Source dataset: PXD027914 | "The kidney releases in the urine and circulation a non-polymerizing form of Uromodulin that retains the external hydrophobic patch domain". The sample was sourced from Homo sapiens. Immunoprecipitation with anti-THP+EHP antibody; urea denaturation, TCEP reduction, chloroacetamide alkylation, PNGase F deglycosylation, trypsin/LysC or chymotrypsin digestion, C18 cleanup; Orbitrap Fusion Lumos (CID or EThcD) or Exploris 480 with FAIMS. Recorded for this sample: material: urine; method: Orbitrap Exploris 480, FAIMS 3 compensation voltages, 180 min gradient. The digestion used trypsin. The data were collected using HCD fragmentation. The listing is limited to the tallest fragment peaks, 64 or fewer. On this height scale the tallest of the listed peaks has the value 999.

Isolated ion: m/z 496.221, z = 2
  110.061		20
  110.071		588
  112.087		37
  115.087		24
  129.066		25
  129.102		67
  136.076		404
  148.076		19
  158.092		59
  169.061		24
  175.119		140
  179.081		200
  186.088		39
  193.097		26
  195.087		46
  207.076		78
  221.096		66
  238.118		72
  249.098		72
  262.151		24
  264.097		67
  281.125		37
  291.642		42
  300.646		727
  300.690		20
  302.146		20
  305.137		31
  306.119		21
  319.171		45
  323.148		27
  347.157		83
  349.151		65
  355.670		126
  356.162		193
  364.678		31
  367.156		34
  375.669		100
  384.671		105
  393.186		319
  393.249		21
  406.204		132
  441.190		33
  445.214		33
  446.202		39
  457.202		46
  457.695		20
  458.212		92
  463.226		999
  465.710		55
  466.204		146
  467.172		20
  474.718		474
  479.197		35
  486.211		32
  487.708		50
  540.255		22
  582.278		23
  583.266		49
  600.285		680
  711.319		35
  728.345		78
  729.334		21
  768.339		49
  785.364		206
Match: (+43.01)-YGQHGSGSR [90%]
Elemental formula: C39H58N16O15 | Taxon: Homo sapiens | Residues whose order the peaks leave open: none
Peaks accounted for: 110.07 [immonium H]; 112.09 [immonium R-17]; 136.08 [immonium Y]; 158.09 [y(1)-17]; 175.12 [y(1)]; 179.08 [a(1)]; 186.09 [GQ internal]; 195.09 [HG internal]; 207.08 [b(1)]; 262.15 [y(2)]; 264.10 [b(2)]; 291.64 [y(6)-18(2+)]; 300.65 [y(6)(2+)]; 302.15 [y(3)-17]; 319.17 [y(3)]; 323.15 [GQH internal]; 355.67 [y(7)-18(2+)]; 356.16 [y(7)-17(2+)]; 364.68 [y(7)(2+)]; 384.67 [y(8)-17(2+)]; 393.19 [y(8)(2+)]; 406.20 [y(4)]; 445.21 [y(5)-18]; 446.20 [y(5)-17]; 463.23 [y(5)]; 487.71 [precursor-17(2+)]; 582.28 [y(6)-18]; 600.29 [y(6)]; 711.32 [y(7)-17]; 728.35 [y(7)]; 768.34 [y(8)-17]; 785.36 [y(8)]